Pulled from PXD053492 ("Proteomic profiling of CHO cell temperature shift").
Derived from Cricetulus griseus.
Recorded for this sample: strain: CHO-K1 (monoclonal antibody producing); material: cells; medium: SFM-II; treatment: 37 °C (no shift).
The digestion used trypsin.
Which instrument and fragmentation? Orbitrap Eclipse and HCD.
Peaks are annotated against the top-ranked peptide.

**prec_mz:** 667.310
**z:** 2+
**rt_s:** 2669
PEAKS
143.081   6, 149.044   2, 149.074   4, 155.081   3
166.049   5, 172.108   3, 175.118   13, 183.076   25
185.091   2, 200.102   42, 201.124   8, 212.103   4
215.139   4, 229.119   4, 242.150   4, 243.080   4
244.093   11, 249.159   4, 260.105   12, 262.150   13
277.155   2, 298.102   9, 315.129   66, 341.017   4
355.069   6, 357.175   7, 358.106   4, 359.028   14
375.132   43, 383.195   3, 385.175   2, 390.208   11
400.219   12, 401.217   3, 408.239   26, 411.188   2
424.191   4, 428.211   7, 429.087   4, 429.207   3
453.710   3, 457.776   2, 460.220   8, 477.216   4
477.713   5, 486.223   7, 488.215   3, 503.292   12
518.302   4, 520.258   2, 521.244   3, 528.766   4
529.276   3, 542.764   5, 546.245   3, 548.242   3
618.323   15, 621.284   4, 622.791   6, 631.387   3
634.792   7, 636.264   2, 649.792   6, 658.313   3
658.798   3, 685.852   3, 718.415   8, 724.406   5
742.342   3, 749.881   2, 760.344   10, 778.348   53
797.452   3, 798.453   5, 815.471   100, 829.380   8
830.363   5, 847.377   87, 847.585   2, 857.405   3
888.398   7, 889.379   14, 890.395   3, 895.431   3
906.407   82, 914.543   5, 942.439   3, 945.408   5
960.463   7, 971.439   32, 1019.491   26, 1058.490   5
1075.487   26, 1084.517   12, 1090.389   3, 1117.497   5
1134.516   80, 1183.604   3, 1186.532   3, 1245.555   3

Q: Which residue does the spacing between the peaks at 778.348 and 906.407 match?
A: The interval measures 128.059 and matches glutamine (Q), residue mass 128.059.

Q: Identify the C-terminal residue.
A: Arginine, written R.

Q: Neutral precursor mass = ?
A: Taking the proton mass 1.00728 off the m/z and then multiplying by 2 gives 1332.605 Da.

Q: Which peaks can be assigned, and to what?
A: 175.118 [y1], 262.150 [y2], 390.208 [y3], 503.292 [y4], 618.323 [y5], 778.348 [y6], 906.407 [y7], 453.710 [y7 2+], 1019.491 [y8], 1134.516 [y9], 200.102 [b2], 315.129 [b3], 428.211 [b4], 760.344 [y6-H2O], 888.398 [y7-H2O], 889.379 [y7-NH3], 1117.497 [y9-NH3], 1245.555 [y10-NH3], 622.791 [y10-H2O 2+], 183.076 [b2-NH3], 298.102 [b3-NH3], 411.188 [b4-NH3], 172.108 [a2], 400.219 [a4], 658.798 [prec-NH3 2+], 201.124 [internal DI-CO], 229.119 [internal DI], 242.150 [internal IQ], 244.093 [internal QD], 357.175 [internal QDI]

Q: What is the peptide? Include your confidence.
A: AQDIQC(cam)DLQSR
Confidence in the match: high
Probable second peptide in the scan: AASGTKEDPNLVPSITNKR [z=3] - 143.081 [b2], 518.302 [y4], 631.387 [y5], 718.415 [y6], 815.471 [y7], 914.543 [y8], 971.439 [b10], 1084.517 [b11]